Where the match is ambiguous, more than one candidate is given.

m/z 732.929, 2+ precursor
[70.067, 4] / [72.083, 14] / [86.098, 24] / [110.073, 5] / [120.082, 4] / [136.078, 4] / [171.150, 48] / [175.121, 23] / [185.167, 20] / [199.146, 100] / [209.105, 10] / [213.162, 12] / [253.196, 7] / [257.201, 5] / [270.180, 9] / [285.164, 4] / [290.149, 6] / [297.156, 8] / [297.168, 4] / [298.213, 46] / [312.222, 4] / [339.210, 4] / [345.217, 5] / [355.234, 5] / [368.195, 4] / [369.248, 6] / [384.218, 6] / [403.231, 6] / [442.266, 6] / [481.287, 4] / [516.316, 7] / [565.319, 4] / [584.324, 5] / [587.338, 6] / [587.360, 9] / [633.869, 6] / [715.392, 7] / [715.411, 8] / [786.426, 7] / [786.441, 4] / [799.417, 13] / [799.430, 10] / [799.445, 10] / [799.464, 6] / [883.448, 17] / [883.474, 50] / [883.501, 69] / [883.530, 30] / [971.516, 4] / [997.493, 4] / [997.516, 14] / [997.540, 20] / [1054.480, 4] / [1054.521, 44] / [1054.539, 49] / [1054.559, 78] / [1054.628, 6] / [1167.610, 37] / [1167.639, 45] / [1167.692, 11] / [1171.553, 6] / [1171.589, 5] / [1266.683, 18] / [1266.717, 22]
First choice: VVVIGNPAQALLDR 99%
Formula: C65H113N19O19
Share of listed intensity explained: 58%
Bond coverage: 12 of 13
Observed mass: 1463.843 Da
Order not fixed by the main ion series: none
Peak assignments:
- y1, 175.12
- y2, 290.15
- y3, 403.23
- y4, 516.32
- y5, 587.36
- y6, 715.41
- y7, 786.44
- y8, 883.50
- y9, 997.54
- y10, 1054.56
- y11, 1167.64
- y11(2+), 584.32
- y12, 1266.72
- y12(2+), 633.87
- b2, 199.15
- b3, 298.21
- a2, 171.15
- int VI-CO, 185.17
- int VI, 213.16
- int VIG, 270.18
- int PAQ, 297.16
- int PAQA, 368.20
- int VVIG, 369.25
- immonium P, 70.07
- immonium V, 72.08
- immonium L/I, 86.10

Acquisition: Taxonomy: Streptomyces globisporus. Conditions of this sample: material: mycelium; setting: rhizosphere isolate of wild medicinal plants; medium: ISP-4 broth; time: 3 days growth; extract: intracellular proteins, tryptic digest. Cleavage enzyme: trypsin. What were the spectra measured on? TripleTOF 5600.